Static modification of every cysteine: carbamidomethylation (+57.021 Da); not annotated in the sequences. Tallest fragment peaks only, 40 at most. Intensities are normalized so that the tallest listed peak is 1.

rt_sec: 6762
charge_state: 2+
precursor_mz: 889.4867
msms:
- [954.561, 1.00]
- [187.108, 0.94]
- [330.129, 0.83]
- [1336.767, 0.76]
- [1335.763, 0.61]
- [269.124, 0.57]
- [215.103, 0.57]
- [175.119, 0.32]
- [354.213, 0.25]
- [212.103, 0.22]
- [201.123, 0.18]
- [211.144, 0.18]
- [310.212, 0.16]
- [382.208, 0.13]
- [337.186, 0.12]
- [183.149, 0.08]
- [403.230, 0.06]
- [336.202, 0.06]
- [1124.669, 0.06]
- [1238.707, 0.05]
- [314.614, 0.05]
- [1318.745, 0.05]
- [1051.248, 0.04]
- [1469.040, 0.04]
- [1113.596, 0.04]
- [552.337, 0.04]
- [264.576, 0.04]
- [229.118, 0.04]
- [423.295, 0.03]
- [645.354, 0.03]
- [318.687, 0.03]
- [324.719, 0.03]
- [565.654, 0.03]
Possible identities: {"DVDIPNGIPLVIELDR": "99%"}
Mods: none | Molecular formula: C79H132N20O26 | Calculated mass: 1776.9622 Da | Share of listed intensity explained: 90% | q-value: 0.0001 | Protein match: Phosphoglycerate mutase 3 (GPM3, Q12326) | Position in protein: 256-271 | Species: Saccharomyces cerevisiae
Fragment matches: y8+ 954.561; a2+ 187.108; b3+ 330.129; y12+ iso1 1336.767; y12+ 1335.763; internal PNG 269.124; b2+ 215.103; y1+ 175.119; internal PN 212.103; internal DI-CO 201.123; internal IP 211.144; internal PLV 310.212; internal IPNG 382.208; internal IP-CO 183.149; y3+ 403.230; y10+ 1124.669; y11+ 1238.707; y12-NH3+ 1318.745; internal PLVIE 552.337; internal DI 229.118; internal IPLV 423.295; y5+ 645.354

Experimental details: Sample origin: Saccharomyces cerevisiae. Conditions of this sample: medium: YPD. For digestion, trypsin was used. Which instrument? Q Exactive HF.